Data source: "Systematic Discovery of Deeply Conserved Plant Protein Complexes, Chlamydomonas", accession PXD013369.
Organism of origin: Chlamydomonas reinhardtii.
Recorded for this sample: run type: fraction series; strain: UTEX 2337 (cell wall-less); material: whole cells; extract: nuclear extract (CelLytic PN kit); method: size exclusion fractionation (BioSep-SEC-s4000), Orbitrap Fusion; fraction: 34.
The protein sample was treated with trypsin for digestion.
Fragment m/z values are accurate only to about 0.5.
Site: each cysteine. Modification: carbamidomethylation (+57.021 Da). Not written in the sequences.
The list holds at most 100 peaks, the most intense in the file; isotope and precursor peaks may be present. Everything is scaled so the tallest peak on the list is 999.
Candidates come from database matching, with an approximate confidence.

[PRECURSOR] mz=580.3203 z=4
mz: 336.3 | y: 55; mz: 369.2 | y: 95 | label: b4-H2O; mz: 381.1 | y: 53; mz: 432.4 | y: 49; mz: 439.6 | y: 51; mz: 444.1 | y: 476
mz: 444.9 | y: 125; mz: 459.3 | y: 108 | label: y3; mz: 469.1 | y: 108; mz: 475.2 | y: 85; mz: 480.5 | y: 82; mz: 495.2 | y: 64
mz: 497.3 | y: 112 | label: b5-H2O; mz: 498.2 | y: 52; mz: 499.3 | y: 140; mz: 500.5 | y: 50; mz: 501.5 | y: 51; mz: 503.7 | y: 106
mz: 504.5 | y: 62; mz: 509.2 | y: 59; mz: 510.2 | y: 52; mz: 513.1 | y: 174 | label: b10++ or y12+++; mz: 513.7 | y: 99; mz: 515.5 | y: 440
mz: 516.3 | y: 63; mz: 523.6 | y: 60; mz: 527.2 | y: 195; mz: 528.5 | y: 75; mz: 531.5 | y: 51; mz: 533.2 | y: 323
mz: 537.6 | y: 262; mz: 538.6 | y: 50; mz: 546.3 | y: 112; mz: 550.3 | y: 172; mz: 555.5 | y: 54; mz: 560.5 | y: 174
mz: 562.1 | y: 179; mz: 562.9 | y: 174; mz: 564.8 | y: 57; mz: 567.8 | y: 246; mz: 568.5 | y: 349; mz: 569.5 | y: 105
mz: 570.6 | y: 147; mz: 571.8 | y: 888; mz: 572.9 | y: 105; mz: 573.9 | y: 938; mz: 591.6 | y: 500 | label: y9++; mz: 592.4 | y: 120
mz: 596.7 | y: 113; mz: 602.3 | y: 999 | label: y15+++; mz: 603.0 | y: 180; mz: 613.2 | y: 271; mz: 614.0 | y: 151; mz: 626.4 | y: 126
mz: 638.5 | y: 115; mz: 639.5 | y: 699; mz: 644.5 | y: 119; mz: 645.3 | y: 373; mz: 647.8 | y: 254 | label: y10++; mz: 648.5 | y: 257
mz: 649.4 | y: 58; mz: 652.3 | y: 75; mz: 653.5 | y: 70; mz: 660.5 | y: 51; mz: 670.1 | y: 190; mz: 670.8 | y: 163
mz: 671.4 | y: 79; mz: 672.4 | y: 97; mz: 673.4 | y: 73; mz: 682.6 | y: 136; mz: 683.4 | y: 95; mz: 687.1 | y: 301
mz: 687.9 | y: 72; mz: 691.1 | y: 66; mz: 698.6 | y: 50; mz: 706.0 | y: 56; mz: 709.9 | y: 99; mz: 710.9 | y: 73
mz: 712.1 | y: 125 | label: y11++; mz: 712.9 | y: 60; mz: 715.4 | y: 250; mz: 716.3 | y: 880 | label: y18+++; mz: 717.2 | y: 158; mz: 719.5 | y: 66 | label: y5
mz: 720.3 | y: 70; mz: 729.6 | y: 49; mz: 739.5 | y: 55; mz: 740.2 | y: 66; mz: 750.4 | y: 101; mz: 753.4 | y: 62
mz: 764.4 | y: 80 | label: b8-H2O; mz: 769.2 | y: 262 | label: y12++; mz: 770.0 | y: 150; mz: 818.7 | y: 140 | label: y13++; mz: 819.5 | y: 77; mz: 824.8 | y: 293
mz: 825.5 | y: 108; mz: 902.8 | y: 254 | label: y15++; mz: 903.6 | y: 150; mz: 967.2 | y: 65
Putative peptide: TATIQPAVNQIEVHPFLQRR - almost certain, 99%
Modified residues: none; Chemical formula: C103H168N32O29; Share of listed intensity explained: 24%; Backbone bonds with an ion: 9 of 19; From protein: NADP-dependent oxidoreductase domain-containing protein (CHLRE_16g692800v5, A8JBH9); Organism: Chlamydomonas reinhardtii; Stretches of unproven order: T1-A2, T3-Q5, P6-A7, E12-P15, F16-L17, Q18-R20